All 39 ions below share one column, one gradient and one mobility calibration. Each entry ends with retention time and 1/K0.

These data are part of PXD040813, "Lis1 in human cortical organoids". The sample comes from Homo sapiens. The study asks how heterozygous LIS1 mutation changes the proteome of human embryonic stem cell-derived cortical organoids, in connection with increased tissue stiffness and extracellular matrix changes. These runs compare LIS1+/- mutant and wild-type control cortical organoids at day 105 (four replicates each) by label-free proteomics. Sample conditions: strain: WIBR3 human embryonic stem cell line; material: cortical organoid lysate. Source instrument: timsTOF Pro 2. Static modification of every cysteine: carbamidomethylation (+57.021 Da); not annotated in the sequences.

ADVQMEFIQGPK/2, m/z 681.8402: 47.9 min, 1/K0 0.935
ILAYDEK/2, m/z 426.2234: 17.4 min, 1/K0 0.764
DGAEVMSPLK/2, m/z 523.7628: 35.2 min, 1/K0 0.784
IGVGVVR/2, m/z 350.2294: 21.4 min, 1/K0 0.692
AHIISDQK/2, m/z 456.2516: 3.5 min, 1/K0 0.784
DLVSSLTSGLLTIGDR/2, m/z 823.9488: 97.3 min, 1/K0 1.009
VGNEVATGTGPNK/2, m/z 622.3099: 9.6 min, 1/K0 0.874
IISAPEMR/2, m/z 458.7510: 27.1 min, 1/K0 0.772
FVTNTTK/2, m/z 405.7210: 6.5 min, 1/K0 0.714
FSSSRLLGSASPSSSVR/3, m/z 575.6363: 33.6 min, 1/K0 0.813
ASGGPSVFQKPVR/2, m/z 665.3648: 19.6 min, 1/K0 0.925
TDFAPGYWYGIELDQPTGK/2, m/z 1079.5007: 72.1 min, 1/K0 1.152
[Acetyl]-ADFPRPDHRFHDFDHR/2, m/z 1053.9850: 26.4 min, 1/K0 1.143
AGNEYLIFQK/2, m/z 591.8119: 45.5 min, 1/K0 0.857
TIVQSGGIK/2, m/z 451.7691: 14.8 min, 1/K0 0.766
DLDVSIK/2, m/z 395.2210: 33.1 min, 1/K0 0.714
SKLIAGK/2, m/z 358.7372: 1.7 min, 1/K0 0.694
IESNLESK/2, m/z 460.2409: 8.3 min, 1/K0 0.774
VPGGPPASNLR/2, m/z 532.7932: 19.4 min, 1/K0 0.838
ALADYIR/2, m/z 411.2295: 35.3 min, 1/K0 0.762
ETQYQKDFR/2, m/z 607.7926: 10.4 min, 1/K0 0.884
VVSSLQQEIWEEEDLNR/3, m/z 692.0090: 59.6 min, 1/K0 0.871
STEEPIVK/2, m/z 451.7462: 11.8 min, 1/K0 0.779
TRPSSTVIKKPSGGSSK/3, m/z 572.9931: 4.0 min, 1/K0 0.876
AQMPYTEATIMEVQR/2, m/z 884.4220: 53.0 min, 1/K0 1.065
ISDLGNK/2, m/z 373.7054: 5.8 min, 1/K0 0.688
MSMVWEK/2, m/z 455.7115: 34.7 min, 1/K0 0.754
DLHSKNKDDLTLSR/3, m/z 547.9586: 13.9 min, 1/K0 0.791
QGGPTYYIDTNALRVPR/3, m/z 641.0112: 53.0 min, 1/K0 0.836
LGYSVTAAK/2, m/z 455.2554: 20.2 min, 1/K0 0.775
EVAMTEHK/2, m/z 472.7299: 1.3 min, 1/K0 0.768
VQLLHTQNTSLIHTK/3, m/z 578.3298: 32.0 min, 1/K0 0.843
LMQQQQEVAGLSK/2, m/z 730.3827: 28.2 min, 1/K0 0.954
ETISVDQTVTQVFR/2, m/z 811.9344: 60.6 min, 1/K0 1.017
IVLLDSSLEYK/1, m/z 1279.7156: 56.8 min, 1/K0 1.548
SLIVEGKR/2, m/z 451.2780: 9.1 min, 1/K0 0.784
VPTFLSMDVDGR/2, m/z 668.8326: 58.9 min, 1/K0 0.924
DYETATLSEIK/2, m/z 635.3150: 45.2 min, 1/K0 0.910
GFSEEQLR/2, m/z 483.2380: 21.3 min, 1/K0 0.797